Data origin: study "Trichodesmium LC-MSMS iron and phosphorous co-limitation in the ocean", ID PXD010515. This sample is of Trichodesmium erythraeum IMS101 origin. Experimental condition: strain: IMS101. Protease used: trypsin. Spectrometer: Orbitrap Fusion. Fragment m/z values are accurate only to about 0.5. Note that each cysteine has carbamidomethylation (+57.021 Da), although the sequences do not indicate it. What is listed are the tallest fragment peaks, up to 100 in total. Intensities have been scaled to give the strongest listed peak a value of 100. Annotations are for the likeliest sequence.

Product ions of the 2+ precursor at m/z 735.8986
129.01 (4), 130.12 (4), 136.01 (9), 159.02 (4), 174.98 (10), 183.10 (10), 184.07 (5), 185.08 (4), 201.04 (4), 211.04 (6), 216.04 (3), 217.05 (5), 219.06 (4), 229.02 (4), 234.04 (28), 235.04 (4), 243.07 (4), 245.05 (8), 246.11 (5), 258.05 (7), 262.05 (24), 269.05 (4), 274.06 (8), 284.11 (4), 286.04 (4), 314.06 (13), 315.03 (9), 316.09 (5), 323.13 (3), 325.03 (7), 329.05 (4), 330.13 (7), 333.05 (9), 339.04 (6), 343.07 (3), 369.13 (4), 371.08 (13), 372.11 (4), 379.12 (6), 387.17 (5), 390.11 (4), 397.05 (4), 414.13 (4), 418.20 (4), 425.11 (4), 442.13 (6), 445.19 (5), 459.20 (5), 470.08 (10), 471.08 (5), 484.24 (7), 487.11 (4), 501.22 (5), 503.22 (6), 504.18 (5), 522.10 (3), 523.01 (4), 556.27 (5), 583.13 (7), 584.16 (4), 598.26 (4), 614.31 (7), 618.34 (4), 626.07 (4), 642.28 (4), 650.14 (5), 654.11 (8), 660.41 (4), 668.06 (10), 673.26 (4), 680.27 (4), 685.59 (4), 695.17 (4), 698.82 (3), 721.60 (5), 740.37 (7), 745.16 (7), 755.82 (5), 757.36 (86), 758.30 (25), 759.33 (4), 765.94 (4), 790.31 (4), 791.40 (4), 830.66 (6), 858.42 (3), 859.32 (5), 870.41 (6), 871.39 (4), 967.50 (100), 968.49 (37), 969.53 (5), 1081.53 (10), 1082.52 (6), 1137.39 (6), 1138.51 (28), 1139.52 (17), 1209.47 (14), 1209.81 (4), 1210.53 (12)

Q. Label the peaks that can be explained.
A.
174.98,y1
234.04,a2
245.05,b2-NH3
262.05,b2
274.06,y2
333.05,b3
369.13,y3-H2O
387.17,y3
390.11,b4
487.11,b5-NH3
583.13,b6-H2O
642.28,y5-H2O
660.41,y5
757.36,y6
758.30,y6 13C
870.41,y7
871.39,y7 13C
967.50,y8
968.49,y8 13C
1081.53,y9
1082.52,y9 13C
1138.51,y10
1139.52,y10 13C
1209.47,y11

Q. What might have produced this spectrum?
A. NFAGNPIPCIIVR
Estimated confidence: confident, 99%
Close rivals: -